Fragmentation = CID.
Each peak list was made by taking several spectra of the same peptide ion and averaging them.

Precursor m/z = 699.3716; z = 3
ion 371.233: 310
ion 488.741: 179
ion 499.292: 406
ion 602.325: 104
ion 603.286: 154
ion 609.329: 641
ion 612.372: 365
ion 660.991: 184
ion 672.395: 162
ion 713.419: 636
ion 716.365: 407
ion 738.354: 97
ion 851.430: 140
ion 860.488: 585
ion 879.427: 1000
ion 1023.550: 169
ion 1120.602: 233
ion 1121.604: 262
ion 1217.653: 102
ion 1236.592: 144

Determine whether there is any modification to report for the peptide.
None.

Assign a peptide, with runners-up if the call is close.
LPPFFNYPPYFTLQPVR
Confidence: 99%
Next best: none in contention

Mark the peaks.
371.233 is y3, 499.292 is y4, 602.325 is b5, 603.286 is internal-PPFFN, 609.329 is y10 2+, 612.372 is y5, 713.419 is y6, 716.365 is b6, 851.430 is a7, 860.488 is y7, 879.427 is b7, 1023.550 is y8, 1120.602 is y9, 1121.604 is y9 iso1, 1217.653 is y10, 1236.592 is b10

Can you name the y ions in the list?
y3, y4, y5, y6, y7, y8, y9 and y10.